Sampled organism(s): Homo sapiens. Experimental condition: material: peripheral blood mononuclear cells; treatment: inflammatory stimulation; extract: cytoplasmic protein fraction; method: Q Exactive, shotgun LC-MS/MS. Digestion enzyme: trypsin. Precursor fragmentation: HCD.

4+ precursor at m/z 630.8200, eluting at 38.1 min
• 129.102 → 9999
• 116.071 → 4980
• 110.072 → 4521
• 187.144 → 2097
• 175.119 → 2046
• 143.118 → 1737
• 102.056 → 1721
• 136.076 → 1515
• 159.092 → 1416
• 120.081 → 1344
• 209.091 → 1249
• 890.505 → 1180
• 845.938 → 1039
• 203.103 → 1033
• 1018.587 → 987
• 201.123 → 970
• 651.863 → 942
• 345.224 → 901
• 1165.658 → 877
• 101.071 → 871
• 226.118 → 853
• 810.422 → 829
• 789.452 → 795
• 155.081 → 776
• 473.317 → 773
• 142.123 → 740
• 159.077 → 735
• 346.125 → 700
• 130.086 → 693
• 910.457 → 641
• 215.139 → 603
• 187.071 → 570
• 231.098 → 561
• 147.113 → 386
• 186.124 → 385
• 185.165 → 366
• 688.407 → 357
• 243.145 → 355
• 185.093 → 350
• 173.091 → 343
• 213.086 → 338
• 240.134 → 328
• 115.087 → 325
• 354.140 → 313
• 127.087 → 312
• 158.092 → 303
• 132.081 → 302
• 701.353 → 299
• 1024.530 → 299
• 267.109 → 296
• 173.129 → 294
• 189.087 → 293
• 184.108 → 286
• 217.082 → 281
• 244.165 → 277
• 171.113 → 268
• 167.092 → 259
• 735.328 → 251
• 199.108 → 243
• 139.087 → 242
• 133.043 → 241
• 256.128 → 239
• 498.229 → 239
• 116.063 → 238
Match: NKTEDLEATSEHFKTTSQKVAR, probability 0.99
Elemental formula: C106H174N32O39
Monoisotopic mass: 2519.2616 Da
Error: -4.2 ppm
Neutral mass: 2519.251 Da
Order not fixed by the main ion series: N1-K2, T3-E4, D5-L6, T9-E11, S17-Q18, V20-A21
Peak assignments: imm(H) = 110.072, y1 = 175.119, imm(E) = 102.056, imm(F) = 120.081, y8 = 890.505, y15(2+) = 845.938, y9 = 1018.587, y11(2+) = 651.863, y3 = 345.224, y10 = 1165.658, imm(Q) = 101.071, b2-NH3 = 226.118, y14(2+) = 810.422, y7 = 789.452, y4 = 473.317, internal TED = 346.125, y16(2+) = 910.457, y6 = 688.407, b2 = 243.145, internal SEH = 354.140, y1-NH3 = 158.092, b6 = 701.353, y18(2+) = 1024.530